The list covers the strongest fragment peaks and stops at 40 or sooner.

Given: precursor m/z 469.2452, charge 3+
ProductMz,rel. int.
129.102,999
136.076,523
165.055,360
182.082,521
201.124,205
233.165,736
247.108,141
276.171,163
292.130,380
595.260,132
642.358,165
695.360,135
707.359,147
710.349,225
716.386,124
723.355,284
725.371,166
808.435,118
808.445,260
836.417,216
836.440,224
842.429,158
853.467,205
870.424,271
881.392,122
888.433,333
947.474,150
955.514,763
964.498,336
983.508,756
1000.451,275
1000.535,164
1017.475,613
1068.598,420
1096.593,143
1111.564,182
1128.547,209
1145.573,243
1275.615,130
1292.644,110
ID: LFKEGDRHLQY [confident]
Modifications: none; Chemical formula: C64H96N18O18; Precursor error: -0.9 ppm; Matched intensity: 57%
Fragment matches: 136.076 is Y immonium, 182.082 is y_1, 233.165 is a_2, 276.171 is internal FK, 292.130 is y_2-H2O, 716.386 is y_5, 870.424 is y_7-H2O, 888.433 is y_7, 955.514 is a_8, 983.508 is b_8, 1000.451 is y_8-NH3, 1017.475 is y_8, 1068.598 is a_9, 1096.593 is b_9, 1128.547 is y_9-NH3, 1145.573 is y_9, 1275.615 is y_10-NH3, 1292.644 is y_10

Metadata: Organism(s): Caenorhabditis elegans. The sample: strain: syp-4::ha(ie29); gfp::cosa-1(meIs8); genotype: HA-tagged SYP-4, GFP-tagged COSA-1; material: meiotic nuclei from germline; time: young adult (48 hours after L1); medium: peptone-enriched nematode growth medium with E. coli OP50; treatment: bait: anti-HA antibody (SYP-4::HA); extract: anti-HA immunoprecipitation, in-gel digestion. The proteins had been digested by chymotrypsin.